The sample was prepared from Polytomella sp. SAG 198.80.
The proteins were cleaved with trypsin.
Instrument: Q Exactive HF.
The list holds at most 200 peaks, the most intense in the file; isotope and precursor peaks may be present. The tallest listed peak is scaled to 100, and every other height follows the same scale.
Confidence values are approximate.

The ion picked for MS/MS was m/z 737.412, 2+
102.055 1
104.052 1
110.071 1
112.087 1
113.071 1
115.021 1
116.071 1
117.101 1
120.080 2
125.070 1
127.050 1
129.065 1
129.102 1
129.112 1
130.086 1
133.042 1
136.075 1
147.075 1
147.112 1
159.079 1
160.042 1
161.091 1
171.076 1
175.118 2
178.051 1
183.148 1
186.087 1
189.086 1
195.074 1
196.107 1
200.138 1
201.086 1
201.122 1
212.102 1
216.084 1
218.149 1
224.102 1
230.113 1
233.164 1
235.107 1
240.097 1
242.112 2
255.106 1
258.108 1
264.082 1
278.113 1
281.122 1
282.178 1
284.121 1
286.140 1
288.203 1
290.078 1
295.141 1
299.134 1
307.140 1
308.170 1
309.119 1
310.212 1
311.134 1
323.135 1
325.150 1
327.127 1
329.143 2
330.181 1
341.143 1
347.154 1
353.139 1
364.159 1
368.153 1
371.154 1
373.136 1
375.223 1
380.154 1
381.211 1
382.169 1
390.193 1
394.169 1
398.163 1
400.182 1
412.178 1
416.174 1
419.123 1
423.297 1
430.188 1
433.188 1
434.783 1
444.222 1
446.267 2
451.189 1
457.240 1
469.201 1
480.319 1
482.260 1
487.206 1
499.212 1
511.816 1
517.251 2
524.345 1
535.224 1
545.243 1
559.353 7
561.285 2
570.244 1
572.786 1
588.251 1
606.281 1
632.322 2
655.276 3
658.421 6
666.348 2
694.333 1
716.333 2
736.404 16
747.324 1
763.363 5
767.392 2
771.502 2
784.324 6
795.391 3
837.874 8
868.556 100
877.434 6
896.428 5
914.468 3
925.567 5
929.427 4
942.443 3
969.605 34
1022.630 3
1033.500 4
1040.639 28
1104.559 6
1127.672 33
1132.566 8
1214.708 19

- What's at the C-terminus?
  Arginine, R.

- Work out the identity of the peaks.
  y1 +R	175.118
y4 +TAV	446.267
y5 +L	559.353
y6 +V	658.421
y7 +L	771.502
y8 +P	868.556
y8^2+	434.783
y9 +T	969.605
y10 +A	1040.639
y11 +S	1127.672
y12 +S	1214.708
b4	347.154
y10-H2O	1022.630
y10-H2O^2+	511.816
b3-H2O	242.112
b4-H2O	329.143
b5-H2O	416.174
int(ST-CO)	161.091
int(ST-H2O)	171.076
int(ST)	189.086
int(PLV)	310.212
int(PLVL)	423.297
int(PLVLT)	524.345
imm R-NH3	112.087
imm R	129.112

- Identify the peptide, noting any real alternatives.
  * ASTSSATPLVLTAVR [near certain, 99%]

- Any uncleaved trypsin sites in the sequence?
  No, none.

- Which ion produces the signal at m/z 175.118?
  The annotation at m/z 175.118 is y1, which stands for the last residue (R), charge 1+.